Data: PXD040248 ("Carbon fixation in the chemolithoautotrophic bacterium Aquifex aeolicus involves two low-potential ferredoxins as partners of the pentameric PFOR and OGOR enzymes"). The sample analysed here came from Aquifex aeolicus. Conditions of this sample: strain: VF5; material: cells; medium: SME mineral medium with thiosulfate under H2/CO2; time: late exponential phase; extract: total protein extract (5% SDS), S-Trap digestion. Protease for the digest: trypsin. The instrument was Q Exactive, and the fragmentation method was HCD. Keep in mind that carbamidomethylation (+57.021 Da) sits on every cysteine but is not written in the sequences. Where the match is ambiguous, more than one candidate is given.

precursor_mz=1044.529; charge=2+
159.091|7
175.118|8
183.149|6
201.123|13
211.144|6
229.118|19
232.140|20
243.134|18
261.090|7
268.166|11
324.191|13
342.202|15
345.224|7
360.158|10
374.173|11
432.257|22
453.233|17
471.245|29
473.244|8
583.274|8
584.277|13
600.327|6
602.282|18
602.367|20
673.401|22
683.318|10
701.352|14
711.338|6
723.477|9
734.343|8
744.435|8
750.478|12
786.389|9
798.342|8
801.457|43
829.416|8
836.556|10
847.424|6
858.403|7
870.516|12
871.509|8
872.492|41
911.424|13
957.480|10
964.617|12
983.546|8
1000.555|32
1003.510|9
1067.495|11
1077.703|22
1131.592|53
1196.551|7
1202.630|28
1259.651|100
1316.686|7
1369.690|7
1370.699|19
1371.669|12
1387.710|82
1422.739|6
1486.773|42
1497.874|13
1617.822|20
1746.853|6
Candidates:
1. EVLEMVQGAMQAGAAGLSIGR, near certain, 99%
PTMs: none
Formula: C87H150N26O29S2
Intensity explained: 75%
Bonds covered: 18 of 20
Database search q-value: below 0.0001
Organism: Aquifex aeolicus
Precursor neutral mass: 2087.043 Da
Residues the ladder does not order: E1-V2, G16-L17
Peak assignments:
y1 175.118
a2 201.123
b2 229.118
y2 232.140
int. LE 243.134
int. EM 261.090
b3-H2O 324.191
b3 342.202
y3 345.224
int. EMV 360.158
int. LEM 374.173
y4 432.257
b4-H2O 453.233
b4 471.245
int. VLEM 473.244
b5-H2O 584.277
b5 602.282
y6 602.367
y7 673.401
b6 701.352
y8 744.435
y9 801.457
b7 829.416
y10 872.492
b9 957.480
y11 1000.555
y12 1131.592
y13 1202.630
y14 1259.651
y15-H2O 1369.690
y15-NH3 1370.699
y15 1387.710
y16 1486.773
y17 1617.822
y18 1746.853